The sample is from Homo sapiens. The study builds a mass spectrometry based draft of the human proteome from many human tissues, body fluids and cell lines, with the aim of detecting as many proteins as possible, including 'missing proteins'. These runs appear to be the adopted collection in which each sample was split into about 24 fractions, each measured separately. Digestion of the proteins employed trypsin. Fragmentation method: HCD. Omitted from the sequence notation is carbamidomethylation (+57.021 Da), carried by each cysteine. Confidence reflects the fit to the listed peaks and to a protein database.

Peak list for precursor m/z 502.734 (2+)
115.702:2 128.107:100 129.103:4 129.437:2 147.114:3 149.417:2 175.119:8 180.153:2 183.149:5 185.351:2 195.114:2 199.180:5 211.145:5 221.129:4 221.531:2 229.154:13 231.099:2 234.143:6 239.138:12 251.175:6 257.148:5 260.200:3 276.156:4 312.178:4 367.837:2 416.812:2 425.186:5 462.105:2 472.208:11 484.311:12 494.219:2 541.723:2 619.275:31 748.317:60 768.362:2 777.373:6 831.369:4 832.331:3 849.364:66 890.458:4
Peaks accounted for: 128.107 [a1]; 849.364 [y6]; 748.317 [y5]; 619.275 [y4]; 229.154 [a2]; 239.138 [b2-H2O]; 472.208 [y3]; 175.119 [y1]; 257.148 [b2]; 425.186 [y6++]; 312.178 [y2]; 832.331 [y6-NH3]; 231.099 [internal TE]; 494.219 [precursor-NH3++]
Proposed sequence: (ac)-ITEFCHR
Chance of being right: 0.99
Modifications: acetylation on the N-terminus | Elemental formula: C43H65N13O13S | Intensity explained: 77% | Cleavages seen: 6 of 6 | Source protein: Protein disulfide-isomerase (P4HB, P07237) | Taxon: Homo sapiens | Observed mass: 1003.453 Da